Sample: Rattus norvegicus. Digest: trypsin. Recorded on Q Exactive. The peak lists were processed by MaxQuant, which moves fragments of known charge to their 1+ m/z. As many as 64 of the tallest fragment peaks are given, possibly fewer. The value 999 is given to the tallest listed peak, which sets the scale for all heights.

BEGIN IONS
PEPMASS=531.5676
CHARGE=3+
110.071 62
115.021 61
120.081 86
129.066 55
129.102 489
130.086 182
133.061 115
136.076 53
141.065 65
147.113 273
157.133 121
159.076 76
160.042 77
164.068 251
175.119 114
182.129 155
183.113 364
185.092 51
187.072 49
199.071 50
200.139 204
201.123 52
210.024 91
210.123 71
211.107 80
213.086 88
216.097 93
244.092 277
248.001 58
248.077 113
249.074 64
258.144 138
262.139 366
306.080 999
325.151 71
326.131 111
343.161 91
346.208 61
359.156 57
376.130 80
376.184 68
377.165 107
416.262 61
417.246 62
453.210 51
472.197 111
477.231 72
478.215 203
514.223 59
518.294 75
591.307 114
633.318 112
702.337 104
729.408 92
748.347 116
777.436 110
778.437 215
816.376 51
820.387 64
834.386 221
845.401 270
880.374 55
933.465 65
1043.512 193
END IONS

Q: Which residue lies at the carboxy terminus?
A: Lysine, i.e. K.

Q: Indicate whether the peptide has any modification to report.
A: Yes, specifically deamidation on N10.

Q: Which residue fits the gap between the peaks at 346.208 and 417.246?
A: A gap of 71.038 fits alanine (A), residue mass 71.037.

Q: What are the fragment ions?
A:
- y(1)-H2O, 129.10
- y(1)-NH3, 130.09
- y(1), 147.11
- b(2)-NH3, 199.07
- b(2), 216.10
- y(2)-NH3, 258.14
- y(3), 346.21
- y(4), 417.25
- y(5), 518.29
- y(6), 633.32
- y(7), 748.35
- y(8), 845.40

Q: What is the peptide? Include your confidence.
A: NTDQASMPDN[+0.9840]TAAQK 0.99

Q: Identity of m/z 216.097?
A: The peak at m/z 216.097 is the ion b(2), which here means the first 2 residues (NT), charge 1+.